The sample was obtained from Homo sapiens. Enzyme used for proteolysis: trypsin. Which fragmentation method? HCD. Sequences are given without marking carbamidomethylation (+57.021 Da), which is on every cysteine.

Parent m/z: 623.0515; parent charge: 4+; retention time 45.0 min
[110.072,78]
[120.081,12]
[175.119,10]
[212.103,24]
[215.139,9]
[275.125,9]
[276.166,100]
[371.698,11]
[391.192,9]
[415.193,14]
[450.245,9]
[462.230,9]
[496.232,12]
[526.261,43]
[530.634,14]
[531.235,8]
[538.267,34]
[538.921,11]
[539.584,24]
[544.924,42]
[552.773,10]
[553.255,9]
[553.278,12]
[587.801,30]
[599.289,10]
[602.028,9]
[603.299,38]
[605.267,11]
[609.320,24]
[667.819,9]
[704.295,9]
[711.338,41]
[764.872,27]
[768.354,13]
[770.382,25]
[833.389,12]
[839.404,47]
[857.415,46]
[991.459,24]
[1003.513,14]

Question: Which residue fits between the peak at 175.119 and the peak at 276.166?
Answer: The separation is 101.047, consistent with threonine (T) at residue mass 101.048.

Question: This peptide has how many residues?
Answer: Residues: 23.

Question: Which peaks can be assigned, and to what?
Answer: y1 175.119, y2 276.166, y3 391.192, y4 462.230, y5 599.289, y7 833.389, y9 991.459, y9++ 496.232, y10++ 552.773, y11++ 603.299, y12++ 667.819, y13++ 711.338, y14++ 768.354, y15+++ 544.924, b5 526.261, b7 770.382, b8 857.415, b8-H2O 839.404, internal PN 212.103, internal TL 215.139, immonium H 110.072, immonium F 120.081, y10++ isotope 553.278

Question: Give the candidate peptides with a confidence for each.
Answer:
  SSLHTPFSPNSETLASAYHAN(deam)TR - 0.99

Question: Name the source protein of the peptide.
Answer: Transcription factor 20 (TCF20, Q9UGU0), residues 1046 to 1068.

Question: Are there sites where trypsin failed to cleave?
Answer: No missed cleavages.